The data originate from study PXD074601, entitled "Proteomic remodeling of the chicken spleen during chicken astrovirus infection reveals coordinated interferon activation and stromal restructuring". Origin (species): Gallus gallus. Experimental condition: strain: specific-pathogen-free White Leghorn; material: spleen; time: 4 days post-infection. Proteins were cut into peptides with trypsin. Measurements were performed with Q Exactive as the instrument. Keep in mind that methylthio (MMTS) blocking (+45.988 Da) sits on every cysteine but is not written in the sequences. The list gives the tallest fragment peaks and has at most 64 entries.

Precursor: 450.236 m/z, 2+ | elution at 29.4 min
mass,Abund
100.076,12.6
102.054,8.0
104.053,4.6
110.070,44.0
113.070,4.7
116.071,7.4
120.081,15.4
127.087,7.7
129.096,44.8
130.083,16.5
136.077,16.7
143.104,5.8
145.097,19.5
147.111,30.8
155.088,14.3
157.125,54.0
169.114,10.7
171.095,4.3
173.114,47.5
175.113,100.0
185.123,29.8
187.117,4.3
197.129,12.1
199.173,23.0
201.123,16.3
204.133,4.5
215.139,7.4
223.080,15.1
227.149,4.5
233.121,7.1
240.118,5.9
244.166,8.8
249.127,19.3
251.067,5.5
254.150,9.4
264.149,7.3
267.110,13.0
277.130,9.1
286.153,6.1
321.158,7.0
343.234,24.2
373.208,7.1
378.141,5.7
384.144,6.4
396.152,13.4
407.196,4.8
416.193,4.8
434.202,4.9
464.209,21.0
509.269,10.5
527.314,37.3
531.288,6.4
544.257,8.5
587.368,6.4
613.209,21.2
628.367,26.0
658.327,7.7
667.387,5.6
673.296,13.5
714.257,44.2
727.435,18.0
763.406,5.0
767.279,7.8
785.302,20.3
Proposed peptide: HEELFPK
Estimated probability: 85%
Formula: C42H62N10O12
Monoisotopic mass: 898.4549 Da
Explained intensity: 14%
Backbone bonds with an ion: 4 of 6
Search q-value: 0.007
Organism: Gallus gallus
Neutral mass: 898.457 Da
Matched peaks:
147.11 → y1
244.17 → y2
267.11 → b2
396.15 → b3
378.14 → b3-H2O
102.05 → imm(E)
110.07 → imm(H)
120.08 → imm(F)